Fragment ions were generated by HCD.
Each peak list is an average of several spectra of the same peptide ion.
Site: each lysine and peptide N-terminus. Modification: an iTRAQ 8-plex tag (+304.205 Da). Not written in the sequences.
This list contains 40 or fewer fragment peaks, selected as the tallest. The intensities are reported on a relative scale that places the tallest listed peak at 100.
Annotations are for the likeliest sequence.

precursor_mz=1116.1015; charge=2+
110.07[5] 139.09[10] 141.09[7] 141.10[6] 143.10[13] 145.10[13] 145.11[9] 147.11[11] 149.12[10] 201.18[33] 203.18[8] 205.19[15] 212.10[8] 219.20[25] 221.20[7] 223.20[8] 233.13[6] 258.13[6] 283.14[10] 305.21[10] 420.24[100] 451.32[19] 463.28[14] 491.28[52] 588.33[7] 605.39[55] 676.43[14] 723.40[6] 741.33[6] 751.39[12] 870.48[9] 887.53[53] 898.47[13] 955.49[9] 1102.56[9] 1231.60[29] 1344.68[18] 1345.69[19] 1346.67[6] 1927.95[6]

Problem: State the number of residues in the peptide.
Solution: A total of 15 residues.

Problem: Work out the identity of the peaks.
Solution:
m/z 212.10: internal PN
m/z 283.14: internal PNA
m/z 305.21: tag ion
m/z 420.24: b1+
m/z 451.32: y1+
m/z 463.28: a2+
m/z 491.28: b2+
m/z 588.33: b3+
m/z 605.39: y3+
m/z 676.43: y4+
m/z 723.40: a4+
m/z 741.33: internal PYFGFE
m/z 751.39: b4+
m/z 887.53: y6+
m/z 898.47: b5+
m/z 955.49: b6+
m/z 1102.56: b7+
m/z 1231.60: b8+
m/z 1344.68: b9+
m/z 1345.69: b9+ 13C
m/z 1346.67: b9+ 13C2

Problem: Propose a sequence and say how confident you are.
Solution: DAPYFGFEIPNAPGK
Probability correct: 0.99

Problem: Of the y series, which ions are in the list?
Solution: y1, y3, y4 and y6.

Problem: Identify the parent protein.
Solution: Methionine--tRNA ligase (metG, P00959), residues 235 to 249.

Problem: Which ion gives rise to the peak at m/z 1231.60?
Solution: The peak at m/z 1231.60 is b8+: the first 8 residues (DAPYFGFE), charge 1+.

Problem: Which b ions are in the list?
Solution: b1, b2, b3, b4, b5, b6, b7, b8 and b9.